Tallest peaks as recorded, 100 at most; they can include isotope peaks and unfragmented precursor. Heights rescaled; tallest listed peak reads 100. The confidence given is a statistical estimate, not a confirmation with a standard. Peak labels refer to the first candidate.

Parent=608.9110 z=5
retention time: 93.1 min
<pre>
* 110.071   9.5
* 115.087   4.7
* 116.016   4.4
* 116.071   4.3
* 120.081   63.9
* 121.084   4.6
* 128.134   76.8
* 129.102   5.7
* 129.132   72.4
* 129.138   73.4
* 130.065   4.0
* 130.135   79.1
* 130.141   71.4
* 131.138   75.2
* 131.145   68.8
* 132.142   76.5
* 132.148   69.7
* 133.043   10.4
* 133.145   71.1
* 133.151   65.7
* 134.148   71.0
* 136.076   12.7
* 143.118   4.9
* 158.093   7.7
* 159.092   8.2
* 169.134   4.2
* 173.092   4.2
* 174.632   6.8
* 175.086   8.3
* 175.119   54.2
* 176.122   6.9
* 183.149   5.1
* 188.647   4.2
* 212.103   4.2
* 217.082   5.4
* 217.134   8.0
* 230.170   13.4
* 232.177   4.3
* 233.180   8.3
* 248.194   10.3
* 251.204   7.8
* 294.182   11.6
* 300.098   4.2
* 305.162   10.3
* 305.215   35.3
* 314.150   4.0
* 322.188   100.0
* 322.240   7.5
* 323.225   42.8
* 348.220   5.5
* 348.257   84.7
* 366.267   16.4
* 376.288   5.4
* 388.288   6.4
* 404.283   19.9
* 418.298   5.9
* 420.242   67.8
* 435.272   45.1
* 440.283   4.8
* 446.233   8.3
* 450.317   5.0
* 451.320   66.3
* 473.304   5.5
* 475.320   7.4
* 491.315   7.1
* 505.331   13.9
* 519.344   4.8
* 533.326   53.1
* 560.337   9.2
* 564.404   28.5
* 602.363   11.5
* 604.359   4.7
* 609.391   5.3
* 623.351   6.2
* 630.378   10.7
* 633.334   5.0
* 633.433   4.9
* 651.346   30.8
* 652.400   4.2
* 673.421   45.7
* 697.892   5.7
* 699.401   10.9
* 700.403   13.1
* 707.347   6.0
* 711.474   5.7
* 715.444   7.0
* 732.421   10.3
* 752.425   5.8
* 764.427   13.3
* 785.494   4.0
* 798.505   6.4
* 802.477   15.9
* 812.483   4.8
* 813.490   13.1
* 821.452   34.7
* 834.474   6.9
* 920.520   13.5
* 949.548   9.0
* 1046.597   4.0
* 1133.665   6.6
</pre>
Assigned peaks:
  451.320 y1
  564.404 y2
  711.474 y3
  798.505 y4
  404.283 b1
  491.315 b2
  651.346 b3
  764.427 b4
  821.452 b5
  920.520 b6
  473.304 b2-18
  633.334 b3-18
  376.288 a1
  623.351 a3
  120.081 imm F
  133.043 imm C(cam)
  159.092 imm W
  305.215 whole tag
  128.134 tag reporter
  129.132 tag reporter
  129.138 tag reporter
  130.135 tag reporter
  130.141 tag reporter
  131.138 tag reporter
  131.145 tag reporter
  132.142 tag reporter
  132.148 tag reporter
  133.145 tag reporter
  133.151 tag reporter
  134.148 tag reporter
  121.084 imm F M+1
Top candidate: (+304.21)-VSC(+57.02)LGVTDDGM(+15.99)AVATGSWDSFLK(+304.21), probability 99%
Modifications: a TMTpro tag on the N-terminus, carbamidomethylation on C3, oxidation on M11 and a TMTpro tag on K23
Formula: C120[13C]14H212N28[15N]4O43S2
Monoisotopic mass: 3039.5179 Da
Mass error: +0.3 ppm
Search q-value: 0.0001
Measured neutral mass: 3039.519 Da

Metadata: The sample derives from Rattus norvegicus. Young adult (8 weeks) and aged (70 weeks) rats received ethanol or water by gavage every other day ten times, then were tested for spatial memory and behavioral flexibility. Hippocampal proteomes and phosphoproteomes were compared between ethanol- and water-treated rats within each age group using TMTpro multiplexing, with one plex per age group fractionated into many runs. Peptides were generated by digestion with trypsin. The measurements were made on Q Exactive HF.